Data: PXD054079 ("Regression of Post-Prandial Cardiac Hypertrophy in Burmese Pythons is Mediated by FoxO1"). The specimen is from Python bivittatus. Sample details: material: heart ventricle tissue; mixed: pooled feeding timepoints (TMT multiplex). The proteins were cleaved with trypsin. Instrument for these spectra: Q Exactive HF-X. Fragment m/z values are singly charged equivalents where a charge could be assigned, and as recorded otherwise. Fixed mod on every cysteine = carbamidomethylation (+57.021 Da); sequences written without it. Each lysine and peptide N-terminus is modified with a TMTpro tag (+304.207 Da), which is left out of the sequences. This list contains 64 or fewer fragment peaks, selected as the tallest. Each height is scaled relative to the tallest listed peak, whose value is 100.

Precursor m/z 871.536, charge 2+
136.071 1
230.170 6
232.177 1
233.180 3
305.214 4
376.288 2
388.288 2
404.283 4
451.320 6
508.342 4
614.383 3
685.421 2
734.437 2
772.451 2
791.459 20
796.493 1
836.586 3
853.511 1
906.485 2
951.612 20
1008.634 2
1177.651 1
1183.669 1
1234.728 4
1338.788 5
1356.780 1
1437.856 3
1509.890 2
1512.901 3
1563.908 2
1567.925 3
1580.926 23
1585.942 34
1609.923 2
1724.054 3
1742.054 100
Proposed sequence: VKDGPEGK (prob. 0.99)
Monoisotopic mass: 1741.0556 Da | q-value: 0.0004 | Protein's organism: Python bivittatus
Labelled peaks:
* 305.214 = cleaved tag
* 376.288 = a1
* 404.283 = b1
* 451.320 = y1
* 508.342 = y2
* 734.437 = y4
* 791.459 = y5
* 836.586 = b2
* 906.485 = y6
* 951.612 = b3
* 1008.634 = b4
* 1234.728 = b6
* 1338.788 = y7
* 1742.054 = precursor